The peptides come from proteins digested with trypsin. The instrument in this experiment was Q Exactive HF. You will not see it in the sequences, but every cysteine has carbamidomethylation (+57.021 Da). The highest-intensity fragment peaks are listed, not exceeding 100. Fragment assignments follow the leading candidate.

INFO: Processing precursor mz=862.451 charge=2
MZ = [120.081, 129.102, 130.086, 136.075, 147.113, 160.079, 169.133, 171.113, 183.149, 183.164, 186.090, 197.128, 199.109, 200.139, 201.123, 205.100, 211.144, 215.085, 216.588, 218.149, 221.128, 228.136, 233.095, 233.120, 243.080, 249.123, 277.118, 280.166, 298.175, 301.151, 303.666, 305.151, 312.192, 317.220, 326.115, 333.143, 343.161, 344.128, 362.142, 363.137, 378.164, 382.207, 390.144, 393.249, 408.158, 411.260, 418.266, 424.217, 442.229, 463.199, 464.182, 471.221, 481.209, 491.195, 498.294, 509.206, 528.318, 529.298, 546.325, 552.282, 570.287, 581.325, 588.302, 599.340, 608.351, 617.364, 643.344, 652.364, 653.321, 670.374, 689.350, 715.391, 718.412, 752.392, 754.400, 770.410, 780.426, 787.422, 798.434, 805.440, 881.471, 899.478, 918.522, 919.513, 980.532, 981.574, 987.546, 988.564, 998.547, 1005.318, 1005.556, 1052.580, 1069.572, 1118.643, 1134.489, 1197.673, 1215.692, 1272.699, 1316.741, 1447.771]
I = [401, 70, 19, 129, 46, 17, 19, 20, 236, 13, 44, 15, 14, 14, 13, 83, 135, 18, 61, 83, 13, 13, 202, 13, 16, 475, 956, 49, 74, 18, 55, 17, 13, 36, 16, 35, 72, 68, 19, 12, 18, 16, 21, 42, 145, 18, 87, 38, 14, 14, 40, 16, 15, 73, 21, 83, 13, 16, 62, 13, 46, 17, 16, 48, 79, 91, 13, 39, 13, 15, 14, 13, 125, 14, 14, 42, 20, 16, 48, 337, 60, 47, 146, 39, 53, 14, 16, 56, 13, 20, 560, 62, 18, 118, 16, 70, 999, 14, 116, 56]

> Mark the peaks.
y1 (147.113); y2 (218.149); y3 (317.220); y4 (418.266); y5 (546.325); y6 (617.364); y7 (718.412); y8 (805.440); y9 (918.522); y10 (1005.556); y11 (1118.643); y12 (1215.692); y12^2 (608.351); y13 (1316.741); y14 (1447.771); b2 (277.118); b3 (408.158); b4 (509.206); y1-18 (129.102); y1-17 (130.086); y2-18 (200.139); y2-17 (201.123); y5-18 (528.318); y5-17 (529.298); y10-18 (987.546); y12-18 (1197.673); y14-18^2 (715.391); b3-18 (390.144); b4-18 (491.195); a2 (249.123); a4 (481.209); internal-VA (171.113); internal-PI-28 (183.149); internal-TP (199.109); internal-MT-28 (205.100); internal-PI (211.144); internal-MT-18 (215.085); internal-MT (233.095); internal-PIS-18 (280.166); internal-PIS (298.175); internal-TAQ (301.151); internal-TPI (312.192); internal-PISL (411.260); internal-PISLS (498.294); internal-PISLST (599.340); immonium F (120.081)

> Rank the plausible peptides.
FEMTPISLSTAQTVAK
Match probability: 0.99